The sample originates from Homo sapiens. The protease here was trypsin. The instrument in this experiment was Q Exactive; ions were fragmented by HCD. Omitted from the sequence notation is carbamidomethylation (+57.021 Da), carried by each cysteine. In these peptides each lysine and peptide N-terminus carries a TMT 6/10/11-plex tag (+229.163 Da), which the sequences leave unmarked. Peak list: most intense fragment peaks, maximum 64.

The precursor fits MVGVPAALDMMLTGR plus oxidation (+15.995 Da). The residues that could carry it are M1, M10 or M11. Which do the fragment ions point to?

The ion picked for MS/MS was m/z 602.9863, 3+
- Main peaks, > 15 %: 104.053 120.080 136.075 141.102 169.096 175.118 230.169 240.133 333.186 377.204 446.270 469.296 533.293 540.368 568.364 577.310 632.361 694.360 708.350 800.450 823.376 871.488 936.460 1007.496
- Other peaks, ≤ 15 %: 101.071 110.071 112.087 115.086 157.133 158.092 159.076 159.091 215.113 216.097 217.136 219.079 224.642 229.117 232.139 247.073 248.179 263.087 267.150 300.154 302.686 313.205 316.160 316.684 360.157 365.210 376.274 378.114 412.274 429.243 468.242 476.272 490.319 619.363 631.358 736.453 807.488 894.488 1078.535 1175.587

Compatible with b3 at 533.293, b4 at 632.361 and y7 at 823.376: M1. Not compatible: M10. Ion evidence (b3 at 533.293, b4 at 632.361 and y7 at 823.376) fits M1, not M11. The site of modification is M1; the peptide is M(ox)VGVPAALDMMLTGR.

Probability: 0.99
Annotated peaks: 175.118 y1; 232.139 y2; 333.186 y3; 446.270 y4; 577.310 y5; 708.350 y6; 823.376 y7; 936.460 y8; 1007.496 y9; 1078.535 y10; 1175.587 y11; 377.204 b1; 476.272 b2; 533.293 b3; 632.361 b4; 800.450 b6; 871.488 b7; 158.092 y1-NH3; 215.113 y2-NH3; 316.160 y3-NH3; 429.243 y4-NH3; 412.274 b2-CH4SO; 469.296 b3-CH4SO; 568.364 b4-CH4SO; 736.453 b6-CH4SO; 807.488 b7-CH4SO; 141.102 internal PA-CO; 159.076 internal TG; 169.096 internal PA; 219.079 internal DM-CO; 229.117 internal LD; 240.133 internal PAA; 247.073 internal DM; 263.087 internal MM; 300.154 internal ALD; 360.157 internal LDM; 378.114 internal DMM; 468.242 internal PAALD; 104.053 immonium M; 112.087 immonium R-NH3; 230.169 tag ion